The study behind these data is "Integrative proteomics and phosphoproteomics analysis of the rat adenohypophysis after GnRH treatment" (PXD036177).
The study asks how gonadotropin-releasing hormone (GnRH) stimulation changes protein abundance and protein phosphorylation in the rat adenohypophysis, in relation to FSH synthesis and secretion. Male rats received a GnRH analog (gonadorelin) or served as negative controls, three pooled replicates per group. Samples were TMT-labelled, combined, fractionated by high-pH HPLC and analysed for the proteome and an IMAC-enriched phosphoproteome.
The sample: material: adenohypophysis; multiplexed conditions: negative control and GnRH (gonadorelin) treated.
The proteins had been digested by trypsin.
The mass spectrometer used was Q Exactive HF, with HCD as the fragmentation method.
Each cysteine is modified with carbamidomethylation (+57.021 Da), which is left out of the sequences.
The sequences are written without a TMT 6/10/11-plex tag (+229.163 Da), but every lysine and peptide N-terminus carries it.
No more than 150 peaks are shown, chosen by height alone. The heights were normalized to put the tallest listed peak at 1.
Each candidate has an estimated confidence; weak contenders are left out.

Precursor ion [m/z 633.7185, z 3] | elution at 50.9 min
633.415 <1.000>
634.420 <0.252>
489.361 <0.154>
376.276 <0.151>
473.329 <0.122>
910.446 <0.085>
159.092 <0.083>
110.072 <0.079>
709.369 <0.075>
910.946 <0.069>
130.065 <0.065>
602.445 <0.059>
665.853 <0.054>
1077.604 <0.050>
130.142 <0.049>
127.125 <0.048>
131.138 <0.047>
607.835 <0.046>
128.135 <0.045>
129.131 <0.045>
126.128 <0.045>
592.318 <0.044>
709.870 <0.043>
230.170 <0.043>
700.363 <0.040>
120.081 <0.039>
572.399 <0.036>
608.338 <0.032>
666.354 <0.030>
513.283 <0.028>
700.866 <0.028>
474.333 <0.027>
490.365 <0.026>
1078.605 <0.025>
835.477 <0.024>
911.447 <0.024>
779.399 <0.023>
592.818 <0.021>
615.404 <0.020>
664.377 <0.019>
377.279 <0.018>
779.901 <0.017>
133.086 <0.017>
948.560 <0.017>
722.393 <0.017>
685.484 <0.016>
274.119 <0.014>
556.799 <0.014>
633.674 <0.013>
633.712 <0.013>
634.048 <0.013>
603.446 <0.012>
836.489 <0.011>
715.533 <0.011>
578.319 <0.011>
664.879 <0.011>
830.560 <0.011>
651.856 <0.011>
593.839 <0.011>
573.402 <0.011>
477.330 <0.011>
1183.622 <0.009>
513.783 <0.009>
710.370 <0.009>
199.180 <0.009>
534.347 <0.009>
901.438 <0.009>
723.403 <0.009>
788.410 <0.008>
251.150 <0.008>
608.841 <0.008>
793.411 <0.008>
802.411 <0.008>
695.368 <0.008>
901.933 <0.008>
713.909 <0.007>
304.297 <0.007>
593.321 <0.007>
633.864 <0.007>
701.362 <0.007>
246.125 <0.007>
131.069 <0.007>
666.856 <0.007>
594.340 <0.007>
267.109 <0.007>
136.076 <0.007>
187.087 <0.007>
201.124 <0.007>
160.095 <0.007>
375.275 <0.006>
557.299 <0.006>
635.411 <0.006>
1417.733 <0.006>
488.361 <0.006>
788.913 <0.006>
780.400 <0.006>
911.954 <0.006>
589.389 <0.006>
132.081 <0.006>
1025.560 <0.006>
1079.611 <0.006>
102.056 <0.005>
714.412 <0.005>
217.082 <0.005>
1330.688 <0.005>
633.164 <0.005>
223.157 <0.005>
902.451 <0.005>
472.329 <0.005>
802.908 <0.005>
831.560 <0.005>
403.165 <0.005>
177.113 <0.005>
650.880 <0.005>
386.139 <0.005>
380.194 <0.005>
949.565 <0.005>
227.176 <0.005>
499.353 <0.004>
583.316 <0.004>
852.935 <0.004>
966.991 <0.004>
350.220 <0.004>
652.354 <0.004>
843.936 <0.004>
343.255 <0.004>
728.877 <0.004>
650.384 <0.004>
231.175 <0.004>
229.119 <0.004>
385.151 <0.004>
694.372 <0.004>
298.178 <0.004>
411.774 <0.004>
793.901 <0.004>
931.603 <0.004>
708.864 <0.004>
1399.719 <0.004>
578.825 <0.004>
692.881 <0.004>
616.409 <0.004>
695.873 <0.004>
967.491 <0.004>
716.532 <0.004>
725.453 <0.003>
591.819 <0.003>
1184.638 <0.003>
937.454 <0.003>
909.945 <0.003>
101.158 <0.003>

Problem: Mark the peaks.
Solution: 376.276 [y(1)+ +K] | 473.329 [y(2)+ +P] | 572.399 [y(3)+ +V] | 685.484 [y(4)+ +L] | 411.774 [y(5)++ +H] | 343.255 [b(1)+ +L] | 722.393 [b(4)+ +YSE] | 835.477 [b(5)+ +L] | 948.560 [b(6)+ +L] | 1077.604 [b(7)+ +E] | 607.835 [b(8)++ +H] | 664.377 [b(9)++ +L] | 713.909 [b(10)++ +V] | 350.220 [int HLV] | 380.194 [int LEH] | 102.056 [E immonium] | 110.072 [H immonium] | 136.076 [Y immonium] | 230.170 [cleaved tag] | 126.128 [reporter] | 127.125 [reporter] | 128.135 [reporter] | 129.131 [reporter] | 130.142 [reporter] | 131.138 [reporter] | 231.175 [cleaved tag isotope] | 377.279 [y(1)+ isotope] | 474.333 [y(2)+ isotope] | 573.402 [y(3)+ isotope] | 608.338 [b(8)++ isotope] | 608.841 [b(8)++ 2nd isotope] | 664.879 [b(9)++ isotope] | 714.412 [b(10)++ isotope] | 723.403 [b(4)+ isotope] | 949.565 [b(6)+ isotope] | 1078.605 [b(7)+ isotope] | 1079.611 [b(7)+ 2nd isotope]

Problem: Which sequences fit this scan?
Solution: LYSELLEHLVPK, probability 99%

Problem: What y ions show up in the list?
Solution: y1, y2, y3, y4 and y5.

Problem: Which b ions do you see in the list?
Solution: b1, b4, b5, b6, b7, b8, b9 and b10.